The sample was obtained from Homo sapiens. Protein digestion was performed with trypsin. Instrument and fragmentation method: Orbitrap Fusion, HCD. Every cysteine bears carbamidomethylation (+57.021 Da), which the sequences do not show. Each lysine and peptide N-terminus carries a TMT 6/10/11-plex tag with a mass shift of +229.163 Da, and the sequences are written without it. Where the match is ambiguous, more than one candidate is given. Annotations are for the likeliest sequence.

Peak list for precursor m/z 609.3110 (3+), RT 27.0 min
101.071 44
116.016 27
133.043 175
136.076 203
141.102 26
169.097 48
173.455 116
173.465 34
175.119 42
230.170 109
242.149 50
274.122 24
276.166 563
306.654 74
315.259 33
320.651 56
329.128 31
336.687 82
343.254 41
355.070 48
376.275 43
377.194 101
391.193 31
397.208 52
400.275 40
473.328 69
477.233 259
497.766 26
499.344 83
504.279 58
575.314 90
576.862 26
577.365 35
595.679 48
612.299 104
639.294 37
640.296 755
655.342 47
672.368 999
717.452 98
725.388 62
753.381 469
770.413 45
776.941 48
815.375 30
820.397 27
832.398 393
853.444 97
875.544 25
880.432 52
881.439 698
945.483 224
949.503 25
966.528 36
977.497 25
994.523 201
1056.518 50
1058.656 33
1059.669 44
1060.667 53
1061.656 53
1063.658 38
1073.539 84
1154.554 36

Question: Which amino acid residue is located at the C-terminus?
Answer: Arginine, symbol R.

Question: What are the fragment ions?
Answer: Q immonium at 101.071; C(cam) immonium at 133.043; Y immonium at 136.076; int. PA-CO at 141.102; int. PA at 169.097; y1+ at 175.119; whole tag at 230.170; int. LQ at 242.149; int. LC at 274.122; y2+ at 276.166; int. CPA at 329.128; y6++ at 336.687; y3+ at 391.193; int. PALD at 397.208; b2+ at 477.233; y4+ at 504.279; y5+ at 575.314; a3+ at 612.299; b3+ at 640.296; y6-NH3+ at 655.342; y6+ at 672.368; a4+ at 725.388; b4+ at 753.381; y7-NH3+ at 815.375; y7+ at 832.398; a5+ at 853.444; b5+ at 881.439; y8+ at 945.483; a6+ at 966.528; b6-NH3+ at 977.497; b6+ at 994.523; y9-NH3+ at 1056.518; y9+ at 1073.539; b7+ at 1154.554

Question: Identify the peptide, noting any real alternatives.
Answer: SCYLQLCPALDTR
Reliability: 99%

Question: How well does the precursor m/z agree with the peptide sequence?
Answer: Calc. m/z 609.3095, error +2.5 ppm.

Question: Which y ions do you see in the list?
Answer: y1, y2, y3, y4, y5, y6, y7, y8 and y9.

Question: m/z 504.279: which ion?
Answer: You are looking at y4+ at m/z 504.279, which corresponds to the last 4 residues (LDTR), charge 1+.